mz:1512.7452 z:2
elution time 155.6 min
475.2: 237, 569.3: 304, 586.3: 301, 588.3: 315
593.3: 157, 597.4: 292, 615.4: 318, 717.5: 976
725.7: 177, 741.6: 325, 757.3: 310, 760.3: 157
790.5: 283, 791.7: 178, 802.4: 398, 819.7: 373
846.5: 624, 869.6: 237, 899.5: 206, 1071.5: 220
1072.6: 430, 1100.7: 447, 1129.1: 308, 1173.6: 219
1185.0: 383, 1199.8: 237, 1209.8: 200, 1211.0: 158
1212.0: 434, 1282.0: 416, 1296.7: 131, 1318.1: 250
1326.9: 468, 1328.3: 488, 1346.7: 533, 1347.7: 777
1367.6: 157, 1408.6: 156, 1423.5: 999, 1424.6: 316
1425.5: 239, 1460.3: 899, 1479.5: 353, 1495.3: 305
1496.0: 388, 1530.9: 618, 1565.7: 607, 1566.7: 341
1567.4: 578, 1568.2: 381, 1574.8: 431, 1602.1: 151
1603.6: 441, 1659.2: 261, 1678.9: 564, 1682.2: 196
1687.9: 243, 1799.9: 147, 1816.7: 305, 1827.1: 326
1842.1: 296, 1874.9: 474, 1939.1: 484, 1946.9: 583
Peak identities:
y13 1423.5
b6 717.5
b14 1530.9
y15 1565.7
y16 1678.9
b12 1346.7
y7 819.7
y15 M+1 1566.7
y13 M+1 1424.6
b5 588.3
b11 1199.8
b4 475.2
a7 760.3
b15 1602.1
b18-NH3 1799.9
Hits:
* [-17.0265]-QHPELEAGPQEFLAAGASFNQMVTALER (confidence 0.90)
Modified residues: cyclisation to pyroglutamate on the N-terminus | Molecular formula: C133H202N36O43S | Explained intensity: 28% | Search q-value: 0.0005 | Measured neutral mass: 3023.476 Da

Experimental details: The material is from Escherichia coli. The study compares the proteome of Escherichia coli in exponential growth in LB with cells that were suddenly shifted to carbon-free M9 salts for 4 hours. Each condition has two biological replicates, analysed label-free. The sample: material: cells. Proteolysis was carried out with trypsin. Note that the data were acquired on LTQ Orbitrap Elite with CID fragmentation. Low-resolution MS/MS; allow 0.5 m/z on fragment masses.